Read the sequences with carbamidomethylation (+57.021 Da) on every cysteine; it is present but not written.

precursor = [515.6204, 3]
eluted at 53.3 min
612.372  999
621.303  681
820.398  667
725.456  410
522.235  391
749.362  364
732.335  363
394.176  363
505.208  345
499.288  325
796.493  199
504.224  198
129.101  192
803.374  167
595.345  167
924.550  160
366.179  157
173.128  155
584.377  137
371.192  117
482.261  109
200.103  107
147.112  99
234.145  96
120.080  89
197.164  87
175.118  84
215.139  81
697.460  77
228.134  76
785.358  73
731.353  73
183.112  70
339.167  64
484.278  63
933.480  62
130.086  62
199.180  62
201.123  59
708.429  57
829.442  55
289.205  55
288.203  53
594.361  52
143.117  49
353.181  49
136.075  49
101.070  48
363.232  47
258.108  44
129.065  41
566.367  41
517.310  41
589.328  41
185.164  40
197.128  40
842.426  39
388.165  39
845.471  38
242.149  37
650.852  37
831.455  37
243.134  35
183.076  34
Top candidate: KIEQLLAQVQCSK
Confidence in the match: very high, 99%
Molecular formula: C66H117N19O21S | Calculated mass: 1543.8392 Da | Matched intensity: 84% | Cleavages seen: 9 of 12 | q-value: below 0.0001 | Measured neutral mass: 1543.839 Da | Order taken from the database: K1-Q4
Fragment assignments: 101.070 [immonium Q], 129.101 [y1-18], 130.086 [y1-17], 147.112 [y1], 200.103 [internal-AQ], 215.139 [internal-IE-28], 228.134 [internal-QV], 234.145 [y2], 242.149 [internal-QL], 243.134 [internal-IE], 258.108 [internal-EQ], 353.181 [internal-IEQ-18], 363.232 [b6^2], 366.179 [y6-18^2], 371.192 [internal-IEQ], 388.165 [internal-VQC], 394.176 [y3], 482.261 [b4-17], 484.278 [internal-IEQL], 499.288 [b4], 504.224 [y4-18], 505.208 [y4-17], 522.235 [y4], 584.377 [a5], 594.361 [b5-18], 595.345 [b5-17], 612.372 [b5], 621.303 [y5], 697.460 [a6], 708.429 [b6-17], 725.456 [b6], 731.353 [y6-18], 732.335 [y6-17], 749.362 [y6], 796.493 [b7], 803.374 [y7-17], 820.398 [y7], 924.550 [b8], 933.480 [y8]

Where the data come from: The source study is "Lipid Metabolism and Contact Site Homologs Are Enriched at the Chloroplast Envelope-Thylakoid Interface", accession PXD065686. Sample: Lathyrus oleraceus. Recorded for this sample: material: chloroplast membrane fraction; extract: sucrose gradient membrane fraction, in-gel tryptic digest. Digestion was done with trypsin. Instrument | Orbitrap Eclipse.